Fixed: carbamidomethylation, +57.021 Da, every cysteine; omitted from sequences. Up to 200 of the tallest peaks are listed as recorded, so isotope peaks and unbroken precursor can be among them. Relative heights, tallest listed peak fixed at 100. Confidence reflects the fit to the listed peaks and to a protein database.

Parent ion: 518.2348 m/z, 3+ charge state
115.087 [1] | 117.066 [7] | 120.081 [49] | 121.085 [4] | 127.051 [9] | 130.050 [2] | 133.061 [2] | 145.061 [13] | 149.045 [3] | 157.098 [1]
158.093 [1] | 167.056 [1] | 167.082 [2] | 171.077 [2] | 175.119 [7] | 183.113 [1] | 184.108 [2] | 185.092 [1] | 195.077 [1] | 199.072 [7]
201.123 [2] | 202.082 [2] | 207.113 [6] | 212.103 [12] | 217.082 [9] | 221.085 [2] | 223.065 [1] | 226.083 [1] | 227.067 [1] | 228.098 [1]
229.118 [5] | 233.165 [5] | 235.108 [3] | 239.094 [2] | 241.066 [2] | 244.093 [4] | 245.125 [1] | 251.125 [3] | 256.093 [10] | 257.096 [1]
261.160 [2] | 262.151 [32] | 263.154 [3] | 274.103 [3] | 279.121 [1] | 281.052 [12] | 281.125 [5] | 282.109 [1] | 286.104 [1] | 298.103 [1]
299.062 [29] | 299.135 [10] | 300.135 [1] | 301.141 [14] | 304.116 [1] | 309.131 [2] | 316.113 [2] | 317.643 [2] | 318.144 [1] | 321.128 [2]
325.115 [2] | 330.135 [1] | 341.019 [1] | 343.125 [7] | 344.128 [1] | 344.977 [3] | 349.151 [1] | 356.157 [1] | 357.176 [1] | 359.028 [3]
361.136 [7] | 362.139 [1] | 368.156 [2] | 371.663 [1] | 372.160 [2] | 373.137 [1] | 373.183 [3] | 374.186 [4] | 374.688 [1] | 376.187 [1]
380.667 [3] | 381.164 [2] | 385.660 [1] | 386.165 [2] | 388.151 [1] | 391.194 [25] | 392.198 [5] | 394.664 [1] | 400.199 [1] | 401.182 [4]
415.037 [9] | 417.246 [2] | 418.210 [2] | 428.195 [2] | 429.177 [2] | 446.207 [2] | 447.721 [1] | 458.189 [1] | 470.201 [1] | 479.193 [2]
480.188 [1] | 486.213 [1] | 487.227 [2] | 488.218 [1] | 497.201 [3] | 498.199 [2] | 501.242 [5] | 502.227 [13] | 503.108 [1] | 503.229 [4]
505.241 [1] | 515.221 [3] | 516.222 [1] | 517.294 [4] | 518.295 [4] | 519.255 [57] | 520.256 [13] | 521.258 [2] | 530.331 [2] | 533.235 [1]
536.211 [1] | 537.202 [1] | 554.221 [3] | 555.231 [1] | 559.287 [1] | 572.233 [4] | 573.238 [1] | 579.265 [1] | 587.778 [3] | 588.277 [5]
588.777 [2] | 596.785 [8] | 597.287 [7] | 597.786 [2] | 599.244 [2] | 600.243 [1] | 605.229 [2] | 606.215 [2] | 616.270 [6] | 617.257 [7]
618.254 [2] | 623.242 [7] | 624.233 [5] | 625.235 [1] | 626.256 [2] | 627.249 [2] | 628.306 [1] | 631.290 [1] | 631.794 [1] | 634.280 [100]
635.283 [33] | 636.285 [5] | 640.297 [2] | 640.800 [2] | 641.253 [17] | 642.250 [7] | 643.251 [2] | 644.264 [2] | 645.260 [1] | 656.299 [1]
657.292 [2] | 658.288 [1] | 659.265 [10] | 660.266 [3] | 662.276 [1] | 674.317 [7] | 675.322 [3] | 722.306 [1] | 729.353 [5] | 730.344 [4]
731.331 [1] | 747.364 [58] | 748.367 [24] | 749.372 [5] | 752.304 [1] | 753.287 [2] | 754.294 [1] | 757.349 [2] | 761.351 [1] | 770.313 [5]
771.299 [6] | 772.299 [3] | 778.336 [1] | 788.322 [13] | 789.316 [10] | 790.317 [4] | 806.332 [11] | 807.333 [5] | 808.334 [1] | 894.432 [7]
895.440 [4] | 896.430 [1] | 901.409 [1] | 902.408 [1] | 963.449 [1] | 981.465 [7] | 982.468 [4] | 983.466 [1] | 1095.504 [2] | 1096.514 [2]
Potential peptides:
- GSESPNSFLDQESR (99%)
Theoretical neutral mass: 1551.6801 Da
Error: +1.6 ppm
Observed mass: 1551.683 Da
Order not fixed by the main ion series: G1-S2, D10-Q11
Peaks accounted for: 634.280 (y5+); 747.364 (y6+); 120.081 (imm(F)); 635.283 (y5+ 13C); 262.151 (y2+); 391.194 (y3+); 748.367 (y6+ 13C); 641.253 (b7-H2O+); 145.061 (b2+); 502.227 (y4-NH3+); 788.322 (b8-H2O+); 212.103 (int. PN); 806.332 (b8+); 659.265 (b7+); 299.135 (int. SPN); 256.093 (b3-H2O+); 127.051 (b2-H2O+); 217.082 (int. SE); 596.785 (y10++); 361.136 (b4+); 642.250 (b7-H2O+ 13C); 343.125 (b4-H2O+); 617.257 (y5-NH3+); 894.432 (y7+); 199.072 (int. SE-H2O); 981.465 (y8+); 175.119 (y1+); 674.317 (int. PNSFLD); 597.287 (y10++ 13C); 117.066 (a2+); 616.270 (y5-H2O+); 207.113 (int. SF-CO); 807.333 (b8+ 13C); 281.125 (int. SPN-H2O); 501.242 (y4-H2O+); 749.372 (y6+ 13C2); 729.353 (y6-H2O+); 636.285 (y5+ 13C2); 229.118 (int. LD); 392.198 (y3+ 13C); 233.165 (int. FL-CO); 121.085 (imm(F) 13C); 244.093 (int. DQ); 374.186 (y6++); 572.233 (b6+); 730.344 (y6-NH3+); 982.468 (y8+ 13C); 503.229 (y4-NH3+ 13C); 895.440 (y7+ 13C); 263.154 (y2+ 13C); 251.125 (y4-H2O++); 660.266 (b7+ 13C); 235.108 (int. SF); 274.103 (b3+); 554.221 (b6-H2O+); 587.778 (y10-H2O++); 675.322 (int. PNSFLD 13C); 373.183 (y3-H2O+); 640.297 (y11++); 597.786 (y10++ 13C2); 184.108 (int. PN-CO); 201.123 (int. LD-CO); 317.643 (y5++); 386.165 (int. SPNS); 640.800 (y11++ 13C); 261.160 (int. FL); 446.207 (int. PNSF); 1095.504 (y9+); 309.131 (y5-NH3++); 643.251 (b7-H2O+ 13C2); 167.082 (int. SP-H2O); 1096.514 (y9+ 13C); 202.082 (int. NS); 185.092 (int. SP); 573.238 (b6+ 13C); 808.334 (b8+ 13C2); 158.093 (y1-NH3+); 257.096 (b3-H2O+ 13C); 631.290 (y11-H2O++); 631.794 (y11-H2O++ 13C); 286.104 (int. SES-H2O); 245.125 (y2-NH3+); 901.409 (b9-H2O+); 963.449 (y8-H2O+); 344.128 (b4-H2O+ 13C); 559.287 (int. PNSFL); 902.408 (b9-H2O+ 13C); 374.688 (y6++ 13C); 376.187 (int. FLD); 157.098 (int. SP-CO); 349.151 (int. NSF); 983.466 (y8+ 13C2); 304.116 (int. SES); 362.139 (b4+ 13C); 373.137 (int. DQE); 447.721 (y7++); 357.176 (int. LDQ); 458.189 (b5+); 318.144 (y5++ 13C); 778.336 (a8+)

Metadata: Taxonomy: Homo sapiens. Proteolysis: trypsin. Precursor fragmentation: HCD.